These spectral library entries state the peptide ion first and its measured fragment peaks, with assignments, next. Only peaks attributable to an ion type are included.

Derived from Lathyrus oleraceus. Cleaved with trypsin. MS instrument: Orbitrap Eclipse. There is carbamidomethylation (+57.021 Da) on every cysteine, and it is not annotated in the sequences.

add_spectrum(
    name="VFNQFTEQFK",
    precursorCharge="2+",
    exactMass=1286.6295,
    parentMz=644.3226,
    mz_array=[102.055, 120.081, 129.102, 130.086, 147.113, 219.149, 243.109, 247.144, 262.118, 294.182, 361.188, 390.178, 404.230, 405.213, 422.241, 455.229, 506.224, 533.274, 551.284, 635.317, 652.331, 799.398, 909.452, 910.432, 927.458, 1024.473, 1041.501, 1171.541, 1188.568],
    intensity_array=[8, 93, 27, 13, 17, 100, 20, 26, 14, 21, 8, 8, 8, 12, 13, 8, 6, 7, 20, 15, 58, 84, 8, 17, 31, 20, 85, 9, 12],
    annotation=["immonium E", "immonium F", "y1-H2O", "y1-NH3", "y1", "a2", "int(NQ)", "b2", "int(FN)", "y2", "b3", "int(FNQ)", "y3-H2O", "y3-NH3", "y3", "y7-H2O^2", "int(QFTE)", "y4-H2O", "y4", "precursor-H2O^2", "y5", "y6", "y7-H2O", "y7-NH3", "y7", "y8-NH3", "y8", "y9-NH3", "y9"]
)
Certainty: high

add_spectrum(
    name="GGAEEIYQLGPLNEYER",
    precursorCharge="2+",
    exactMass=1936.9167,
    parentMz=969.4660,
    mz_array=[136.076, 175.119, 186.088, 201.087, 241.083, 259.093, 287.135, 292.131, 297.120, 304.163, 315.131, 330.130, 372.178, 387.152, 405.214, 416.181, 426.163, 444.174, 450.197, 467.225, 529.264, 539.247, 557.258, 596.270, 692.327, 710.311, 720.326, 848.378, 920.448, 943.451, 959.459, 960.450, 961.452, 977.469, 1018.496, 1090.552, 1200.594, 1201.589, 1218.610, 1364.657, 1381.674, 1494.753],
    intensity_array=[4, 9, 4, 5, 2, 5, 3, 5, 5, 2, 8, 4, 2, 2, 4, 3, 8, 19, 2, 8, 9, 6, 14, 3, 3, 6, 8, 7, 34, 3, 2, 7, 9, 100, 2, 36, 3, 10, 22, 3, 34, 4],
    annotation=["immonium Y", "y1", "b3", "int(AE)", "int(EE-H2O)", "int(EE)", "y2-NH3", "int(YQ)", "b4-H2O", "y2", "b4", "int(AEE)", "int(EEI)", "int(GAEE)", "int(IYQ)", "a5", "b5-H2O", "b5", "y3-NH3", "y3", "a6", "b6-H2O", "b6", "y4", "a7", "y5", "b7", "b8", "y7", "b9-H2O", "y8-H2O", "precursor-H2O^2", "b9", "y8", "b10", "y9", "y10-H2O", "y10-NH3", "y10", "y11-NH3", "y11", "y12"]
)
Certainty: high

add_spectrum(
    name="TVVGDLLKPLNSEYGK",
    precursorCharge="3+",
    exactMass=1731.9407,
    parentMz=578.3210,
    mz_array=[129.102, 130.086, 136.076, 147.113, 173.129, 186.124, 199.180, 201.123, 204.134, 227.175, 229.119, 242.187, 272.124, 325.188, 357.214, 367.198, 385.209, 453.273, 454.230, 470.297, 496.241, 518.278, 541.262, 574.821, 583.275, 631.361, 688.874, 697.315, 704.325, 717.386, 757.913, 766.920, 810.401, 816.448, 889.441, 890.430, 907.451, 1035.545, 1148.629],
    intensity_array=[19, 2, 6, 5, 100, 2, 2, 30, 9, 2, 2, 6, 13, 4, 8, 10, 9, 3, 3, 6, 2, 9, 3, 3, 3, 7, 7, 6, 3, 36, 2, 86, 3, 4, 4, 2, 78, 24, 8],
    annotation=["y1-H2O", "y1-NH3", "immonium Y", "y1", "a2", "y2-H2O", "int(LL-CO)", "b2", "y2", "int(LL)", "int(DL)", "int(LK)", "int(VGD)", "int(PLN)", "b4", "y3", "int(VGDL)", "b9-H2O^2", "y8^2", "int(DLLK)", "y4", "y9^2", "int(PLNSE)", "y10^2", "y5", "y11^2", "y12^2", "y6", "int(PLNSEY)", "y13^2", "y14-H2O^2", "y14^2", "y7", "y15^2", "y8-H2O", "y8-NH3", "y8", "y9", "y10"]
)
Certainty: high